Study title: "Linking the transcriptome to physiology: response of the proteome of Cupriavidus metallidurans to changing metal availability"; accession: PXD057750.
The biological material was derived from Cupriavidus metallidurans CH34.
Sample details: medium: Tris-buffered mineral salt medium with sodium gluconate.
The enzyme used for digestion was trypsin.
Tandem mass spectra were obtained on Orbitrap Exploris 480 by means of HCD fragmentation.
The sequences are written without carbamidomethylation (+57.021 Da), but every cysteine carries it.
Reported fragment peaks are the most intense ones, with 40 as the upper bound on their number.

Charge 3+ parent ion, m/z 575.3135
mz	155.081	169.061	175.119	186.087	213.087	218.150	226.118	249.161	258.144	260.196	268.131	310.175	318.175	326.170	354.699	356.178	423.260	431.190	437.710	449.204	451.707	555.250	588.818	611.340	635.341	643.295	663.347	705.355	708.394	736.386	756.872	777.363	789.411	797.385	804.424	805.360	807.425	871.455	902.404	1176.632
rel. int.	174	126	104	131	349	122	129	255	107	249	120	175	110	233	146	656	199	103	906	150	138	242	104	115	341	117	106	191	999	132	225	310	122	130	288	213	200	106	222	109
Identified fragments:
a2 249.16
y2 310.18
y5^2 318.18
int. PDI 326.17
y3 423.26
y5 635.34
b6 705.36
y6 736.39
b14^2 789.41
b7 804.42
y7 807.43
Rank 1: LYDKGQVLATPDIYK (0.99)
Mods: none | Molecular formula: C80H126N18O24 | Theoretical neutral mass: 1722.9192 Da | Precursor mass error: -0.3 ppm | Bonds covered: 8 of 14 | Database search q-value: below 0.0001 | Species: Cupriavidus metallidurans | Precursor neutral mass: 1722.919 Da | Residues the ladder does not order: L1-Q6, P11-D12